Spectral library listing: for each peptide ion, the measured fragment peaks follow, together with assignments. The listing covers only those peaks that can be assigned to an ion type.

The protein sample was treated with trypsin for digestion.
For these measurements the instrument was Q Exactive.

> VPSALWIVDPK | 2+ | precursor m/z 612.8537
147.113 = 32 [y1]
169.133 = 20 [a2]
197.129 = 23 [b2]
226.155 = 16 [y2-H2O]
244.165 = 100 [y2]
256.129 = 20 [internal-PSA]
327.203 = 20 [a4]
355.197 = 10 [b4]
359.192 = 5 [y3]
369.212 = 21 [internal-PSAL]
440.285 = 3 [a5]
468.281 = 4 [b5]
514.265 = 5 [internal-WIVD]
555.290 = 10 [internal-PSALW]
571.340 = 4 [y5]
654.359 = 4 [b6]
668.376 = 5 [internal-PSALWI]
757.424 = 17 [y6]
767.444 = 3 [b7]
870.507 = 11 [y7]
941.540 = 9 [y8]
1028.577 = 27 [y9]
1125.633 = 3 [y10]
Match confidence: almost certain, 99%